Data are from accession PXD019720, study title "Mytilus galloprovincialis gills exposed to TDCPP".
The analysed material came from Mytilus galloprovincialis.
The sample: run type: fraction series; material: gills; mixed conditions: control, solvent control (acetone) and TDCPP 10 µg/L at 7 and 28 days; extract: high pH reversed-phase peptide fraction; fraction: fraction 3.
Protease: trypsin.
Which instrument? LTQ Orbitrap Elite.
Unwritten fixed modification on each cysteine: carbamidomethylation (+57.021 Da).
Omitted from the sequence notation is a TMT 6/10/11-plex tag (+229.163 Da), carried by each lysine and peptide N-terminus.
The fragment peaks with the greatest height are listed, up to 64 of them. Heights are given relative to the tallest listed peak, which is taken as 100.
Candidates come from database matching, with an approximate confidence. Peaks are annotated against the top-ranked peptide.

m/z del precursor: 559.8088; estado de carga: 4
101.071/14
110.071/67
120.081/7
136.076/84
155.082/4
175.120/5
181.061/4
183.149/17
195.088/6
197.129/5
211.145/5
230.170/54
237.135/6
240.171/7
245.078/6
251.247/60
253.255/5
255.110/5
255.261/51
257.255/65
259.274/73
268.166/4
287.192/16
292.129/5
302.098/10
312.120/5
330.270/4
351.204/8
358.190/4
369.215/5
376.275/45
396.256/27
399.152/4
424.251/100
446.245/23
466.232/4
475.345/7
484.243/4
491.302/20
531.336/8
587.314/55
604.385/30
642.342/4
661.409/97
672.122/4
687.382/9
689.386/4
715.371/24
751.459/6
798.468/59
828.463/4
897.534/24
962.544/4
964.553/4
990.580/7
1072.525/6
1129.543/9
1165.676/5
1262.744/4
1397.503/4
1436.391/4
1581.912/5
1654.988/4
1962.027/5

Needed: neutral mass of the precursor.
Multiplying (m/z − 1.00728) by 4 gives a neutral mass of 2235.206 Da.

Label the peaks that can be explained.
424.25  b2
661.41  y4
136.08  Imm-Y
110.07  Imm-H
798.47  y5
587.31  b3
230.17  intact tag
376.28  y1
604.39  y3
396.26  a2
715.37  b4
897.53  y6
491.30  y2
183.15  PI-28 internal
287.19  b1
101.07  Imm-Q
302.10  DEG internal
687.38  a4
1129.54  b8
195.09  HG internal
1072.53  b7
245.08  DE internal
237.14  VH internal
292.13  YQ internal
211.15  PI internal
268.17  GPI internal
828.46  b5
155.08  GP internal
399.15  DEGP internal
358.19  b4^2

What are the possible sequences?
GHYQIDEGPIVHGLDK (confidence 99%)

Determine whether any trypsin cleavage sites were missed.
No.

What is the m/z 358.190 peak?
The ion b4^2 gives the peak at m/z 358.190; it corresponds to the first 4 residues (GHYQ), charge 2+.

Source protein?
Tyrosine-protein kinase shark (MGAL_10B045549, A0A8B6FTS3), residues 111 to 126.

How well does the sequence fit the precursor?
Error in ppm: +0.3 (calculated m/z 559.8086).